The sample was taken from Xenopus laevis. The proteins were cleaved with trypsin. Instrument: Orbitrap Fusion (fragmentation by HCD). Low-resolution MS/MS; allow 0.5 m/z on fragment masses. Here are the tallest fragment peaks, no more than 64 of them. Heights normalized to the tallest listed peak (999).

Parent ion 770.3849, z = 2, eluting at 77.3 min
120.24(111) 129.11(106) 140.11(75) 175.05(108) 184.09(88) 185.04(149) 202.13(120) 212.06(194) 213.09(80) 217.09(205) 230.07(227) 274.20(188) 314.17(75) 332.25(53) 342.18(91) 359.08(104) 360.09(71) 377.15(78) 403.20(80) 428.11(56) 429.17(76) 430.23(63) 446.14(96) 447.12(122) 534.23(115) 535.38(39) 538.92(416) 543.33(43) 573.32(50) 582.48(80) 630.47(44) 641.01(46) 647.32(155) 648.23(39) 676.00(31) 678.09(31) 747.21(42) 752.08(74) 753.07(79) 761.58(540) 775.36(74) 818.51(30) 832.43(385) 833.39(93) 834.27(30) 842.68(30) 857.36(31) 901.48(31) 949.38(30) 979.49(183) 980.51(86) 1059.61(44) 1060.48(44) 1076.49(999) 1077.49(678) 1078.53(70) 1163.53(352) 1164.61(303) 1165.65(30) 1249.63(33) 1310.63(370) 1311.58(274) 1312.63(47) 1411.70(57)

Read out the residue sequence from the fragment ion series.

Neutral precursor mass: 1538.755 Da, from m/z 770.3849 at charge 2+.

y series, read from the C-terminus, beginning at water plus a proton (19.018):
y1 175.05: +156.03 = R
y2 274.20: +99.15 = V
y3 403.20: +129.00 = E
y4 534.23: +131.03 = M
y5 647.32: +113.09 = L/I
y6 775.36: +128.04 = K/Q
y7 832.43: +57.07 = G
y8 979.49: +147.06 = F
y9 1076.49: +97.00 = P
y10 1163.53: +87.04 = S
y11 1310.63: +147.10 = F
y12 1411.70: +101.07 = T
The gap from the last y ion to the whole peptide (MH+) is 128.06, which corresponds to K/Q

b ladder, starting at 1.007 for a proton, read from the N-terminus:
b2 230.07: +229.06 = possibly D + N, or K/Q + T (order not shown)
b3 377.15: +147.08 = F

QTFSPFGQIMEVR, calculated mass 1538.755 Da, is the peptide that was matched. Note that the steps do not separate L from I or K from Q.

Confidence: very high, 99%
Peak annotations:
y1 +R 175.05
y2 +V 274.20
y3 +E 403.20
y4 +M 534.23
y5 +I 647.32
y6 +Q 775.36
y7 +G 832.43
y8 +F 979.49
y9 +P 1076.49
y9 2+ 538.92
y10 +S 1163.53
y10 2+ 582.48
y11 +F 1310.63
y12 +T 1411.70
b2 +QT 230.07
b3 +F 377.15
y9-NH3 1059.61
y10-H2O 2+ 573.32
b2-H2O 212.06
b3-H2O 359.08
b4-H2O 446.14
b4-NH3 447.12
b5-H2O 543.33
b7-H2O 747.21
b11-NH3 1249.63
a2 202.13
parent-H2O 2+ 761.58
F immonium 120.24
y4 M+1 535.38
y5 M+1 648.23
y7 M+1 833.39
y8 M+1 980.51
y9 M+1 1077.49
y10 M+1 1164.61
y11 M+1 1311.58